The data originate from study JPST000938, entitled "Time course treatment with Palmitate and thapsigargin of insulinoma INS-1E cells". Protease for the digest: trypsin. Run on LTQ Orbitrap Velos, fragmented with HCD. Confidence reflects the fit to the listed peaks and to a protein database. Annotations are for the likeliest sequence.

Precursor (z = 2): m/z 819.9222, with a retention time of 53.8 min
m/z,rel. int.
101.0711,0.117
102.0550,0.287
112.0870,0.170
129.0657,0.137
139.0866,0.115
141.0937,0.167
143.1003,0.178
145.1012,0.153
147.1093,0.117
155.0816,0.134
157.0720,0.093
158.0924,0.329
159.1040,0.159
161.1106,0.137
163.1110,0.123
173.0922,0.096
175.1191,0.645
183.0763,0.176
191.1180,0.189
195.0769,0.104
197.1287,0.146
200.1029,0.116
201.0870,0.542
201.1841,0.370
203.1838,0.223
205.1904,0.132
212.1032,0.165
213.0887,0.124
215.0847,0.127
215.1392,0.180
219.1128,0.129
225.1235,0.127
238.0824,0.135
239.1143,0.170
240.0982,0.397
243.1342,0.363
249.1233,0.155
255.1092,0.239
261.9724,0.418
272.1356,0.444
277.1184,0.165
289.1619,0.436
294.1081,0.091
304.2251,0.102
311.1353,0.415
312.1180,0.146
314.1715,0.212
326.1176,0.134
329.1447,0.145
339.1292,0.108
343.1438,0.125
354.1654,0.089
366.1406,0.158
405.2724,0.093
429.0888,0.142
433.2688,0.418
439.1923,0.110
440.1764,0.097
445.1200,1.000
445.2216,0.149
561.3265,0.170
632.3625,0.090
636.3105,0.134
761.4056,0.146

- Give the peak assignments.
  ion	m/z
y1	175.1191
y2-17	272.1356
y2	289.1619
b1	433.2688
internal QAE-18	311.1353
y1-17	158.0924
Imm-E	102.0550
internal AEL	314.1715
b2	561.3265
Imm-R-17	112.0870
b4	761.4056
internal QAE	329.1447
y5	636.3105
Imm-Q	101.0711
a1	405.2724
b3	632.3625

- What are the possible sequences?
  [+304.2054]-QQAELEAFENR
ID confidence: confident

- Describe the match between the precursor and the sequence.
  The mass error is -1.1 ppm, as the calculated m/z is 819.9231.

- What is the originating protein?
  Nuclear transcription factor, X-box binding-like 1 (Nfxl1, F1LNF3, Rattus norvegicus), residues 907 to 917 (shared; other genes: 2).

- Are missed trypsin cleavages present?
  Zero missed sites.